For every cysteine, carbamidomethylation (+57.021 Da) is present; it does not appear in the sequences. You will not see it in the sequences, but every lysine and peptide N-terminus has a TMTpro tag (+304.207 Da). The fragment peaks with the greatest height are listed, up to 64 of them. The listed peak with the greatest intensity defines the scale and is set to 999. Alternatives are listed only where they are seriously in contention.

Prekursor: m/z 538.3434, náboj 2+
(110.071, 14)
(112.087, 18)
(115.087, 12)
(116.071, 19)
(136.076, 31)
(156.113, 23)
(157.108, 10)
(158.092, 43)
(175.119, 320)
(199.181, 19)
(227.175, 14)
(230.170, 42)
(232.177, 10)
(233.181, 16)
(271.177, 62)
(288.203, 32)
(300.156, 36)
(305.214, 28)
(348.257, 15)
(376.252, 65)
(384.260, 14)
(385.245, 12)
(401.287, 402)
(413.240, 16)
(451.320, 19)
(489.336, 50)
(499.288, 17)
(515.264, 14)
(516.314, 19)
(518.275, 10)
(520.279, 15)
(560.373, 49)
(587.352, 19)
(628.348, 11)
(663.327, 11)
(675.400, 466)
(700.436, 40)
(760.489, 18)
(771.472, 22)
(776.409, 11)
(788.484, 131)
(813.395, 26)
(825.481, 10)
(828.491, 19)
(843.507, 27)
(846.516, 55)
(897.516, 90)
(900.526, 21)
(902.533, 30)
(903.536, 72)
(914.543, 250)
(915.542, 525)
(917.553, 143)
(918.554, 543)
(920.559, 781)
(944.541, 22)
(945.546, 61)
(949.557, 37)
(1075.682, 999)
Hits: {"ALADILR": "99%"}
Monoisotopic mass: 1074.6722 Da
Precursor mass error: +0.1 ppm
Explained intensity: 49%
Precursor neutral mass: 1074.672 Da
Residues the ladder does not order: none
Peak identities:
112.087: imm. R-NH3
157.108: y1-H2O
158.092: y1-NH3
175.119: y1
271.177: y2-NH3
288.203: y2
300.156: int LAD
305.214: intact tag
348.257: a1
376.252: b1
384.260: y3-NH3
401.287: y3
413.240: int LADI
489.336: b2
499.288: y4-NH3
516.314: y4
560.373: b3
587.352: y5
675.400: b4
700.436: y6
760.489: a5
788.484: b5
1075.682: p

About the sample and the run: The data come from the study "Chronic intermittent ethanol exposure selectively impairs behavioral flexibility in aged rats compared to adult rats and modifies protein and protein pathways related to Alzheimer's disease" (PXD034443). This one is from Rattus norvegicus. Sample details: material: hippocampus; time: young adult (8 weeks old at start); tmt mix: ethanol gavage and water gavage rats; fraction: 11. The digestion used trypsin. The measurements were made on Q Exactive HF.